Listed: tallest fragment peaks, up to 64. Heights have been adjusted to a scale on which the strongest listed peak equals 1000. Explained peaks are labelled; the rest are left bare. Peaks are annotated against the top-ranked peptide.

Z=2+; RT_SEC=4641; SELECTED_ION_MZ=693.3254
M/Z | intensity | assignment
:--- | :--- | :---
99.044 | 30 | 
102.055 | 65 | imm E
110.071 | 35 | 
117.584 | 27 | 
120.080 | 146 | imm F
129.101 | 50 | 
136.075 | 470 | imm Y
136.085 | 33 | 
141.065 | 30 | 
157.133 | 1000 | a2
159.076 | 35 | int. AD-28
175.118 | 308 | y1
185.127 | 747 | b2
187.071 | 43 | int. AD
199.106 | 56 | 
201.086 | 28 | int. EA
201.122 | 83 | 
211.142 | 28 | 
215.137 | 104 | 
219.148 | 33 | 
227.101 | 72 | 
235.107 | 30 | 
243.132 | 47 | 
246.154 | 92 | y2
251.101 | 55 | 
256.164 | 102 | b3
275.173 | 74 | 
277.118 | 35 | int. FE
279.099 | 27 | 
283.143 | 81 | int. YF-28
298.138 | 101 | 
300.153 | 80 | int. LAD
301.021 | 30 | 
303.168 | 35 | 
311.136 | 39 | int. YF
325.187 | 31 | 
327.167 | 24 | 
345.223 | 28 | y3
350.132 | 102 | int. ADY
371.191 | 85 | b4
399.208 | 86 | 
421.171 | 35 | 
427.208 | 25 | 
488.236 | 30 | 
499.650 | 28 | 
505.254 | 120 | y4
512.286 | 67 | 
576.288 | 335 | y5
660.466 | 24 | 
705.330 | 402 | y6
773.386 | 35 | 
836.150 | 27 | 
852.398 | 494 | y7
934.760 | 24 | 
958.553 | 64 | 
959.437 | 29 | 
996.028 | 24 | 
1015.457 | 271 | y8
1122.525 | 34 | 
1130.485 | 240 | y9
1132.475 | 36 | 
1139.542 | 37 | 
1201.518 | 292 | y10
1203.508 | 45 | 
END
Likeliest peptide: ALADYFEAC(cam)VAR
Estimated confidence: secure
Mods: carbamidomethylation on C9 | Elemental formula: C61H92N16O19S | Share of listed intensity explained: 77% | Cleavages seen: 10 of 11 | From protein: Aspartyl/glutamyl-tRNA(Asn/Gln) amidotransferase subunit B (gatB, A0A0K2GFU3) | Location: 324-335 | Species: Nitrospira moscoviensis | Measured neutral mass: 1384.636 Da | Order not shown by the fragments: A1-L2

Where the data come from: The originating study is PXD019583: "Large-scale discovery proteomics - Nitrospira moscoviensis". The analysed material came from Nitrospira moscoviensis. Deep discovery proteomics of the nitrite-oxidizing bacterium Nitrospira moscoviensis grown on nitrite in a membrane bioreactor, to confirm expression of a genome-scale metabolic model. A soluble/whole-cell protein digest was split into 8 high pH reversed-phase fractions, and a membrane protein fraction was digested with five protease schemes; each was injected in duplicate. Recorded for this sample: run type: fraction series; strain: M-1; genome: NZ_CP011801.1; material: cells; medium: NOB mineral salts medium with nitrite; setting: membrane bioreactor, steady state; extract: soluble protein fraction, high pH reversed-phase fractionated; fraction: high pH fraction 4. Proteins were proteolysed with trypsin. The data come from Q Exactive.